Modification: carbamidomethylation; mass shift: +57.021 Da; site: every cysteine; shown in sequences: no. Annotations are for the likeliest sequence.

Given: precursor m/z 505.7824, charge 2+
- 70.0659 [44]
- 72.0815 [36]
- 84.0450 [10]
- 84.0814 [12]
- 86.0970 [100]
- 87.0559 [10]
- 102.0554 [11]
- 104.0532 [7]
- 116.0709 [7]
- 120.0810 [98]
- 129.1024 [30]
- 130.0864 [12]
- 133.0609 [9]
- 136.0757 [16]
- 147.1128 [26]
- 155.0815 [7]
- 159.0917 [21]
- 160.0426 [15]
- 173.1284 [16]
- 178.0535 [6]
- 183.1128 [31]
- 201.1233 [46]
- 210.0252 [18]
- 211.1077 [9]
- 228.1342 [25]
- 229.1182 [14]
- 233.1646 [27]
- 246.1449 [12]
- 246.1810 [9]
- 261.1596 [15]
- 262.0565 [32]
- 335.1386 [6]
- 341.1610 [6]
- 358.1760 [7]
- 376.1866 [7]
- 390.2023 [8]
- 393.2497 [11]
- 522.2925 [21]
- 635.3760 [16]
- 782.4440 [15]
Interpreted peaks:
mz,ion
147.1128,y_1
246.1810,y_2
393.2497,y_3
522.2925,y_4
635.3760,y_5
782.4440,y_6
229.1182,b_2
376.1866,b_3
129.1024,y_1-H2O
130.0864,y_1-NH3
211.1077,b_2-H2O
358.1760,b_3-H2O
102.0554,a_1
201.1233,a_2
233.1646,int FL-CO
261.1596,int FL
390.2023,int FLE
72.0815,immonium V
84.0450,immonium E-H2O
84.0814,immonium K-NH3
86.0970,immonium L/I
120.0810,immonium F
Shortlist:
  EVFLEFVK	very high
Chemical formula: C50H75N9O13
Theoretical neutral mass: 1009.5484 Da
Precursor error: +1.8 ppm
Share of listed intensity explained: 65%
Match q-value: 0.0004
Protein's organism: Porites lobata
Precursor neutral mass: 1009.550 Da

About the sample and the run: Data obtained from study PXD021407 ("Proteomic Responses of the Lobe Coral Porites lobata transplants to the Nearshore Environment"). The biological source of the sample is Porites lobata. Experimental condition: material: coral fragment; extract: host S9 post-mitochondrial protein fraction, tryptic digest. Protein cleavage by trypsin. How were the spectra acquired? On Q Exactive, using HCD.